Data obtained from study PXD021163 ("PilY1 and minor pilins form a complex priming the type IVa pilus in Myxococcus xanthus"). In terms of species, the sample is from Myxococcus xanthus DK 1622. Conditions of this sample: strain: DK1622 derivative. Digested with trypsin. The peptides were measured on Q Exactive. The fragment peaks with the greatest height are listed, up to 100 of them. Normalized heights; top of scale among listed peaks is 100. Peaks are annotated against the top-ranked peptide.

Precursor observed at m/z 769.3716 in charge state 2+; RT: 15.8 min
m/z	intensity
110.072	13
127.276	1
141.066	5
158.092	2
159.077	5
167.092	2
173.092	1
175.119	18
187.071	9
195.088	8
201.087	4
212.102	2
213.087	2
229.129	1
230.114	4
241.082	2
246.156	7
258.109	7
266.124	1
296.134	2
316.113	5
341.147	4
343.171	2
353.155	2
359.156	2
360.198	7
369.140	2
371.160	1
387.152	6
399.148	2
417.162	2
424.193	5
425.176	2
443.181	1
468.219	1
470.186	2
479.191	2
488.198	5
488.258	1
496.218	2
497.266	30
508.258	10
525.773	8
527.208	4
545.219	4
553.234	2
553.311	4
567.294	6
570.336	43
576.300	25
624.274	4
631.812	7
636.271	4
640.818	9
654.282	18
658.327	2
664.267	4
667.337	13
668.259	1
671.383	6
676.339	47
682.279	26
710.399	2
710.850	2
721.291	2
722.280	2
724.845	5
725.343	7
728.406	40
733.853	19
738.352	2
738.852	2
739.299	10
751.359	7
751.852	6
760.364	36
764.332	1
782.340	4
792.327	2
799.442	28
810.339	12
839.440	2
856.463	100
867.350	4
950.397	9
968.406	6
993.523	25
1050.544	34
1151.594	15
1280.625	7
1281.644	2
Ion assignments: y1 +R (175.119), y2 +A (246.156), y3 +N (360.198), y5 +PL (570.336), y6 +T (671.383), y7 +G (728.406), y8 +A (799.442), y9 +G (856.463), y10 +H (993.523), y10^2+ (497.266), y11 +G (1050.544), y11^2+ (525.773), y12 +T (1151.594), y12^2+ (576.300), y13 +E (1280.625), y13^2+ (640.818), y14^2+ +A (676.339), y15^2+ +N(deam) (733.853), b2 +AN(deam) (187.071), b3 +A (258.109), b4 +E (387.152), b5 +T (488.198), b6 +G (545.219), b7 +H (682.279), b8 +G (739.299), b9 +A (810.339), b11 +GT (968.406), y1-NH3 (158.092), y2-NH3 (229.129), y3-NH3 (343.171), y5-NH3 (553.311), y7-H2O (710.399), y9-NH3 (839.440), y10-H2O^2+ (488.258), y12-H2O^2+ (567.294), y13-H2O^2+ (631.812), y14-H2O^2+ (667.337), y15-H2O^2+ (724.845), y15-NH3^2+ (725.343), b3-NH3 (241.082), b4-H2O (369.140), b5-H2O (470.186), b6-H2O (527.208), b7-H2O (664.267), b8-H2O (721.291), b8-NH3 (722.280), b9-H2O (792.327), b10-H2O^2+ (425.176), b11-H2O (950.397), a2 (159.077), a3 (230.114), a4 (359.156), a7 (654.282), a9 (782.340), prec-H2O^2+ (760.364), GH-CO internal (167.092), AE-CO internal (173.092), GH internal (195.088), AE internal (201.087), HGA internal (266.124), TGH internal (296.134), N(deam)AE internal (316.113), TGHG internal (353.155), N(deam)AET internal (417.162), immonium H (110.072)
Match: AN(deam)AETGHGAGTPLNAR (high)
Elemental formula: C62H100N22O24
Calculated monoisotopic mass: 1536.7281 Da
Error: +0.4 ppm
Explained intensity: 91%
Backbone bonds with an ion: 14 of 15
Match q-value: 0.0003
Species: Myxococcus xanthus